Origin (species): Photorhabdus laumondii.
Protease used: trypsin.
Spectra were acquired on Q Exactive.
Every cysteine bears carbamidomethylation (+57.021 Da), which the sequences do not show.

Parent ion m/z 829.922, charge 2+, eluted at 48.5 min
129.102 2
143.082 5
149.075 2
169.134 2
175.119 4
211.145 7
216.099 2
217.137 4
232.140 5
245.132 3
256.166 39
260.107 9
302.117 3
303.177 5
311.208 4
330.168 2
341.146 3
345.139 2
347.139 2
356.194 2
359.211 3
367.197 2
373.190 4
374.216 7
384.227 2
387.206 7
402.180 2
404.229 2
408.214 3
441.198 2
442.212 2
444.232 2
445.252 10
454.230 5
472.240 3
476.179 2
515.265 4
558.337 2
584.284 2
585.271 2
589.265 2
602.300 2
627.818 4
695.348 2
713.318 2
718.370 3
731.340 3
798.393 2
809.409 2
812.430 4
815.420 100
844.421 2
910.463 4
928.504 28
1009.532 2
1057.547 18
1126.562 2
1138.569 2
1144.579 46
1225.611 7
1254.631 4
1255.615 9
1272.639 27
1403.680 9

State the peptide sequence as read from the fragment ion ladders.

Neutral mass 1657.829 Da (precursor m/z 829.922, 2+).

Series: y; read from: C-terminus; start: water plus a proton (19.018):
y1 175.119: +156.101 = R
y2 232.140: +57.021 = G
y3 303.177: +71.037 = A
y4 374.216: +71.039 = A
y5 445.252: +71.036 = A
y6 558.337: +113.085 = L/I
y7 718.370: +160.033 = C(+57.02)
y8 815.420: +97.050 = P
y9 928.504: +113.084 = L/I
y10 1057.547: +129.043 = E
y11 1144.579: +87.032 = S
y12 1272.639: +128.060 = Q
y13 1403.680: +131.041 = M
Step from the last y ion to MH+: 255.16 = perhaps R + V (order unknown)

Beginning at a proton (1.007), read the b ions from the N-terminus:
b2 143.082: +142.075 = a mass that would fit A + A
b3 256.166: +113.084 = L/I
b4 387.206: +131.040 = M
b5 515.265: +128.059 = Q
b6 602.300: +87.035 = S
b7 731.340: +129.040 = E
b8 844.421: +113.081 = L/I

These singly charged ions give only part of the sequence: <142.075>LMQSELPCLAAAGR. Each L may be isoleucine.

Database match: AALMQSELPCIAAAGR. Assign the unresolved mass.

142.075 = AA (calculated 142.074)
Total: 1657.828 Da calculated, 1657.829 Da from the precursor.

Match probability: 0.99
Fragment matches: 815.420 is y8; 1144.579 is y11; 256.166 is b3; 928.504 is y9; 1272.639 is y12; 1057.547 is y10; 445.252 is y5; 1403.680 is y13; 260.107 is int. MQ; 1255.615 is y12-17; 374.216 is y4; 387.206 is b4; 211.145 is int. LP; 303.177 is y3; 232.140 is y2; 143.082 is b2; 1254.631 is y12-18; 515.265 is b5; 175.119 is y1; 627.818 is y12-18^2; 373.190 is int. LMQ; 217.137 is int. LM-28; 731.340 is b7; 718.370 is y7; 245.132 is int. LM; 359.211 is a4; 408.214 is y8^2; 798.393 is y8-17; 345.139 is int. QSE; 216.099 is int. QS; 844.421 is b8; 330.168 is int. SEL; 558.337 is y6; 476.179 is int. MQSE; 602.300 is b6; 347.139 is int. MQS; 442.212 is int. PCIA; 585.271 is b6-17; 584.284 is b6-18; 1126.562 is y11-18; 444.232 is int. ALMQ